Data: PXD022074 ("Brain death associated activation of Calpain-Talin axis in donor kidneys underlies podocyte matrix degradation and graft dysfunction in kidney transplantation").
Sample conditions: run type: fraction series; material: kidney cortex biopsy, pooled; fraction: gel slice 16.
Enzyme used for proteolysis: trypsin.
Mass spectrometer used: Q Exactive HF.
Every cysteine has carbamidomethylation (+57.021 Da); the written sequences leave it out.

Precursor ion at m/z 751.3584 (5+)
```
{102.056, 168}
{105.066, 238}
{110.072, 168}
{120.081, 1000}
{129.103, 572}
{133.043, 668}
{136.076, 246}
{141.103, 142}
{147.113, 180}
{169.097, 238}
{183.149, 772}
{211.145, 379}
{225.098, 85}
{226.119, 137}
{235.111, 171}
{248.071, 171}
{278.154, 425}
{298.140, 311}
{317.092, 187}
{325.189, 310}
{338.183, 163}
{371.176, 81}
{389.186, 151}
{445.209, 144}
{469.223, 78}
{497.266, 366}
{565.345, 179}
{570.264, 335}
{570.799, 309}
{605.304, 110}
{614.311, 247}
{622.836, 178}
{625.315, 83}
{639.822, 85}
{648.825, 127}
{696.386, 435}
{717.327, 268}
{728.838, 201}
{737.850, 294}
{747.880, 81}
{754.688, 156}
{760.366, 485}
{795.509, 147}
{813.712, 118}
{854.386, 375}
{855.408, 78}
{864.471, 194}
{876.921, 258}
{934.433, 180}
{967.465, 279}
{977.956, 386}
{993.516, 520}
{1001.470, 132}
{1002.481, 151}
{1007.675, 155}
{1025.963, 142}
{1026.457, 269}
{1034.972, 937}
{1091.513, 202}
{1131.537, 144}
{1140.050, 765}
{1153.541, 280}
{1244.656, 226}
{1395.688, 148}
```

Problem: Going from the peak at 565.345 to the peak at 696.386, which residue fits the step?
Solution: Here the gap is 131.041, a match for methionine (M) with its residue mass of 131.040.

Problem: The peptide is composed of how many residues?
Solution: Residues: 31.

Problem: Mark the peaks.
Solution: 147.113 y1 +K | 278.154 y2 +M | 570.264 y4 +YE | 717.327 y5 +F | 854.386 y6 +H | 967.465 y7 +L | 1153.541 y8 +W | 1395.688 y10 +NK | 747.880 y11++ +V | 876.921 y13++ +EE | 934.433 y14++ +D | 977.956 y15++ +S | 1034.972 y16++ +N | 1091.513 y17++ +L | 1140.050 y18++ +P | 760.366 y18+++ | 813.712 y19+++ +C | 565.345 b5 | 696.386 b6 +M | 864.471 b8 +PA | 993.516 b9 +E | 497.266 b9++ | 570.799 b10++ +F | 614.311 b11++ +S | 737.850 b13++ +SC | 129.103 y1-H2O | 389.186 y3-H2O | 1025.963 y16-H2O++ | 1026.457 y16-NH3++ | 1131.537 y18-NH3++ | 211.145 b2-NH3 | 605.304 b11-H2O++ | 648.825 b12-H2O++ | 728.838 b13-H2O++ | 141.103 PA-CO internal | 169.097 PA internal | 225.098 SH internal | 248.071 SC internal | 298.140 PAE internal | 325.189 PLN internal | 338.183 SHI internal | 371.176 CPL internal | 445.209 PAEF internal | 469.223 SHIM internal | 102.056 imm(E) | 110.072 imm(H) | 120.081 imm(F) | 133.043 imm(C(cam)) | 136.076 imm(Y)

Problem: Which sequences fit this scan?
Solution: VKSHIMPAEFSSCPLNSDEEVNKWLHFYEMK [very strong, 99%]

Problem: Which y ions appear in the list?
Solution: y1, y2, y4, y5, y6, y7, y8, y10, y11, y13, y14, y15, y16, y17, y18 and y19.

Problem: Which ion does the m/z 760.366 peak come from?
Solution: m/z 760.366, ion y18+++, the last 18 residues (PLNSDEEVNKWLHFYEMK), charge 3+.

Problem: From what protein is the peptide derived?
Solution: Ester hydrolase C11orf54 (C11orf54, Q9H0W9), residues 214 to 244.

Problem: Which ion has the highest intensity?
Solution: m/z 120.081, ion imm(F), the immonium ion of phenylalanine.